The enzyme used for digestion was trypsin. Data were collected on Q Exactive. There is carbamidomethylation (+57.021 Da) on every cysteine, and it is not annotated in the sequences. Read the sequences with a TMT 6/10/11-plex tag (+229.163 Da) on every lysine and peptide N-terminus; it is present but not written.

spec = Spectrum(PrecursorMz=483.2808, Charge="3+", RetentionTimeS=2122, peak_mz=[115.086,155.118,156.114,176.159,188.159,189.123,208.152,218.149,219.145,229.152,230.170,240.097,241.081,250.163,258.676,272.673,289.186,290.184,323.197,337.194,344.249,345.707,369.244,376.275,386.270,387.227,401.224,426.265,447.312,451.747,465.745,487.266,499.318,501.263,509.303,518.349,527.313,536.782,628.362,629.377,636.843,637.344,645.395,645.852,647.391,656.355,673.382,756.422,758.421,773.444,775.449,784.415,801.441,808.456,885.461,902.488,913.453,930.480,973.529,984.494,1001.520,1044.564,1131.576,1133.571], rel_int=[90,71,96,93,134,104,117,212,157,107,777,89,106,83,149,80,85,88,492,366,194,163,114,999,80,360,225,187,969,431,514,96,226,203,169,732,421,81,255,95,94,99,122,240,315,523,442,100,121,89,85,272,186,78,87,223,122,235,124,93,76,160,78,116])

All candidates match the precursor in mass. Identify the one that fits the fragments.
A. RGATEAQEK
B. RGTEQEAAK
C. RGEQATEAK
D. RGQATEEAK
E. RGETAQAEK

Option: B; peptide: RGTEQEAAK. Looking at matched b and y ions, we get 3 for A, 16 for B, 6 for C, 6 for D and 6 for E.

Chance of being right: 99%
Matched peaks:
- 376.275: y1
- 447.312: y2
- 518.349: y3
- 647.391: y4
- 775.449: y5
- 386.270: b1
- 272.673: b3 2+
- 673.382: b4
- 337.194: b4 2+
- 801.441: b5
- 401.224: b5 2+
- 930.480: b6
- 465.745: b6 2+
- 1001.520: b7
- 501.263: b7 2+
- 536.782: b8 2+
- 629.377: y4-H2O
- 758.421: y5-NH3
- 426.265: b2-NH3
- 527.313: b3-NH3
- 656.355: b4-NH3
- 784.415: b5-NH3
- 913.453: b6-NH3
- 984.494: b7-NH3
- 773.444: a5
- 902.488: a6
- 973.529: a7
- 230.170: intact tag